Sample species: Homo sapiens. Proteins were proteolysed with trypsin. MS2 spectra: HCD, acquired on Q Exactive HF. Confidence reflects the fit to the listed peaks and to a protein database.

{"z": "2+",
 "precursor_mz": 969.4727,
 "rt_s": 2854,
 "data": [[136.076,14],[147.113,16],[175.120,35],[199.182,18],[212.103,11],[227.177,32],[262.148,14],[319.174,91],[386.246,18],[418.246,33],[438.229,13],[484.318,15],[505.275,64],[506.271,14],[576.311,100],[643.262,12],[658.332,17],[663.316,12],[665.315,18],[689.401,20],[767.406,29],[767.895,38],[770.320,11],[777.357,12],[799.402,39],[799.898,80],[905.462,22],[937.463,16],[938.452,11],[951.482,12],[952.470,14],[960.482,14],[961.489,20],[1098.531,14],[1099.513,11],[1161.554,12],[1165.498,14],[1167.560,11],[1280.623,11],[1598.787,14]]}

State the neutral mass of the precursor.
The calculation (m/z − 1.00728) × 2 returns 1936.931 Da.

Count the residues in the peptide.
The peptide has 18 residues.

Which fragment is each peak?
175.12 y1+; 212.10 b2+; 262.15 y2+; 319.17 y3+; 418.25 y4+; 505.28 y5+; 576.31 y6+; 663.32 PTFM(ox)GL internal; 689.40 y7+; 777.36 b7+; 937.46 parent-CH4SO++; 961.49 b9+; 1098.53 b10+; 1161.55 y11+

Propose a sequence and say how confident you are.
NPTFM(ox)GLALHC(triox)IASVGSR - probable

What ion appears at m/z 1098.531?
The m/z 1098.531 peak is b10+, meaning the first 10 residues (NPTFMGLALH), charge 1+.

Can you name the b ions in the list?
b2, b7, b9 and b10.

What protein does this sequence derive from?
AP-2 complex subunit alpha-2 (AP2A2, O94973), residues 124 to 141.